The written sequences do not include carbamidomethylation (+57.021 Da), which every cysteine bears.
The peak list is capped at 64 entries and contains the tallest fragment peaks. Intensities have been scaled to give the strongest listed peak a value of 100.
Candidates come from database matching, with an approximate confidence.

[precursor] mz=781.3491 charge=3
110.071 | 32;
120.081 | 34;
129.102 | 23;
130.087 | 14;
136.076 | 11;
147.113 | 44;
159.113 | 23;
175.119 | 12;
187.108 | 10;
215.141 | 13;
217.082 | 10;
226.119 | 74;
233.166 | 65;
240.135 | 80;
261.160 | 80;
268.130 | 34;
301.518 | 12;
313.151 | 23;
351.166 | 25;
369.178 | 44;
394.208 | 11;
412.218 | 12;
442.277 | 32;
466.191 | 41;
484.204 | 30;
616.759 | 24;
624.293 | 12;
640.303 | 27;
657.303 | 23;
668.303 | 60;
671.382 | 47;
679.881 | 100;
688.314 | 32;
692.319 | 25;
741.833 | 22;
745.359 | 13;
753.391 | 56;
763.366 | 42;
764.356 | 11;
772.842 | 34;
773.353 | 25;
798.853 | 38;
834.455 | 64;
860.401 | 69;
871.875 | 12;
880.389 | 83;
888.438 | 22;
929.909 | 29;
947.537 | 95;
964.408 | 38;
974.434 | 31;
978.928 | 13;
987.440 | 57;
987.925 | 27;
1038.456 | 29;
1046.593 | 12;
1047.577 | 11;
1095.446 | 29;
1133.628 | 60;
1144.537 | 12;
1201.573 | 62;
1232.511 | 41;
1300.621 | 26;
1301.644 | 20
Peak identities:
ion	m/z
imm H	110.071
y1-H2O	129.102
y1-NH3	130.087
imm Y	136.076
y1	147.113
a3	240.135
b3	268.130
b4-H2O	351.166
b4	369.178
b5-H2O	466.191
b5	484.204
y11++	616.759
b11++	624.293
y13++	741.833
y14++	798.853
y15-NH3++	871.875
y15++	880.389
y16++	929.909
y9	964.408
y17-NH3++	978.928
y17++	987.440
y10	1095.446
y11	1232.511
Plausible peptides:
1) D[Dehydrated]GLTDVYNHIHMGNCAENTAK | 80%
2) DGLT[Dehydrated]DVYNHIHMGNCAENTAK | 5%
3) other | 15%
Species: Gallus gallus; Precursor neutral mass: 2341.025 Da

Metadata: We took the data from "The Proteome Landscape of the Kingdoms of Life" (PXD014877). Proteolysis was carried out with trypsin. Note that the data were acquired on Q Exactive with HCD fragmentation.